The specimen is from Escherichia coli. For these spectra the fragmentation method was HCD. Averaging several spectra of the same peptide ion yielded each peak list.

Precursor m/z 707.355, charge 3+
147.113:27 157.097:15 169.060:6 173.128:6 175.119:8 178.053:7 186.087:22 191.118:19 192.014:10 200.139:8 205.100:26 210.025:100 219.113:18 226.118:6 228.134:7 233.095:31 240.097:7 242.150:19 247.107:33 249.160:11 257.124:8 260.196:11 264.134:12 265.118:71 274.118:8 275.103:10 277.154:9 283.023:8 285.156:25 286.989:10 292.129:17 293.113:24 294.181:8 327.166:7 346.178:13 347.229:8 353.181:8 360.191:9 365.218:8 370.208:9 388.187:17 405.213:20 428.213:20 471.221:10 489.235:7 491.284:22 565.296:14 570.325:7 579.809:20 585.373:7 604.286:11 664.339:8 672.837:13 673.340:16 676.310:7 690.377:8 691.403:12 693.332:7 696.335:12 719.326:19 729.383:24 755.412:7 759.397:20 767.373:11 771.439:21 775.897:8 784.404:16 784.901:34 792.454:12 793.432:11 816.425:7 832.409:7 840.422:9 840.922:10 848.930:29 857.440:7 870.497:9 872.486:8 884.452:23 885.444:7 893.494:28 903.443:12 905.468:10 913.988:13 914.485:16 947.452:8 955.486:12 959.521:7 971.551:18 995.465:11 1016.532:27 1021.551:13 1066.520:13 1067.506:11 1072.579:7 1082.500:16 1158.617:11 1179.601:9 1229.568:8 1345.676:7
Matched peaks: 147.113 (y1) | 260.196 (y2) | 347.229 (y3) | 491.284 (y5) | 691.403 (y7) | 792.454 (y8) | 893.494 (y9) | 1021.551 (y10) | 1158.617 (y11) | 579.809 (y11^2) | 672.837 (y13^2) | 729.383 (y14^2) | 914.485 (y17^2) | 293.113 (b2) | 664.339 (y13-NH3^2) | 784.404 (y15-H2O^2) | 784.901 (y15-NH3^2) | 848.930 (y16-H2O^2) | 905.468 (y17-H2O^2) | 275.103 (b2-H2O) | 388.187 (b3-H2O) | 265.118 (a2) | 428.213 (int(Q(+0.98)QLG)) | 673.340 (y13^2 iso1)
Potential peptides:
  EYLQ(+0.98)QLGEHQTTSIGSSLK, low
  EYLQQ(+0.98)LGEHQTTSIGSSLK, low
Localization is not certain.